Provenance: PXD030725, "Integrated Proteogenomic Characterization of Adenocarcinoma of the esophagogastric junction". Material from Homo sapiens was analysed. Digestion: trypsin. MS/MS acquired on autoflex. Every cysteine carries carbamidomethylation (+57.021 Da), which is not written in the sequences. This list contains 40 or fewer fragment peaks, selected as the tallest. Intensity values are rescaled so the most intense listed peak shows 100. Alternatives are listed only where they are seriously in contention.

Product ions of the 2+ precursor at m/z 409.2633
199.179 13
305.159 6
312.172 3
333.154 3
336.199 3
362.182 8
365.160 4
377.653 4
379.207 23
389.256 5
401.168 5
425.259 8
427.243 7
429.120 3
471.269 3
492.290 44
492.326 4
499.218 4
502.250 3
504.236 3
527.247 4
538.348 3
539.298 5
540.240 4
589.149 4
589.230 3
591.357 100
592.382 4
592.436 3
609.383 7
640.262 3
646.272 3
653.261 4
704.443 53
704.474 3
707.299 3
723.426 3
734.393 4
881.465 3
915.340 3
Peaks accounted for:
- y3, 379.207
- y4, 492.290
- y5, 591.357
- y6, 704.443
- y2-NH3, 305.159
- y3-NH3, 362.182
- a2, 199.179
Shortlist:
1. ILVLGFR (confidence 98%)
Calculated mass: 816.5222 Da
Backbone bonds with an ion: 4 of 6
Taxon: Homo sapiens
Order taken from the database: G5-R7